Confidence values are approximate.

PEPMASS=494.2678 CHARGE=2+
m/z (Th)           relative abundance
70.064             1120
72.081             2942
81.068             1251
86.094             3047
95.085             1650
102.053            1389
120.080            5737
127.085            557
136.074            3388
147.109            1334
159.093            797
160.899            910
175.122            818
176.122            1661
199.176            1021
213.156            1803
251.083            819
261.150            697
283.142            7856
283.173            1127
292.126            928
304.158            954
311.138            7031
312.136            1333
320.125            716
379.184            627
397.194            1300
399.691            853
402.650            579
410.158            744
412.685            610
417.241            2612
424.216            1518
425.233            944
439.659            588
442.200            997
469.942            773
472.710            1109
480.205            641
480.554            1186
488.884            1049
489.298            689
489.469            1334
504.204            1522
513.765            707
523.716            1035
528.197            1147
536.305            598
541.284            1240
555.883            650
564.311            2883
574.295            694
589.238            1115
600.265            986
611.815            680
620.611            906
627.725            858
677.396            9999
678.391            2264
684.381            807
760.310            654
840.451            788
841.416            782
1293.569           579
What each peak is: Imm-L/I 86.094, Imm-E 102.053, Imm-F 120.080, Imm-Y 136.074, y1 175.122, a2 283.142, y2 304.158, b2 311.138, y3 417.241, b3 424.216, y4 564.311, y5 677.396, b5 684.381, y6 840.451
Sequences that fit:
#1 FYLFLER: 99%
Monoisotopic mass: 986.5226 Da
Mass error: -1.5 ppm
Bonds covered: 6 of 6
Source protein: sucrose-phosphate phosphatase (L484_006443, W9SD97)
Position in protein: 405-411

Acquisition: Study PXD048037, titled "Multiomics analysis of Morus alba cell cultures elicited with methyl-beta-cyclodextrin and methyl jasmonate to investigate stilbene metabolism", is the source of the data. Sample organism: Morus alba. Sample conditions: material: suspension culture cells; extract: total protein, phenol extraction, tryptic digest. The proteins had been digested by trypsin. Tandem mass spectra were obtained on 6550 iFunnel Q-TOF LC/MS by means of CID fragmentation.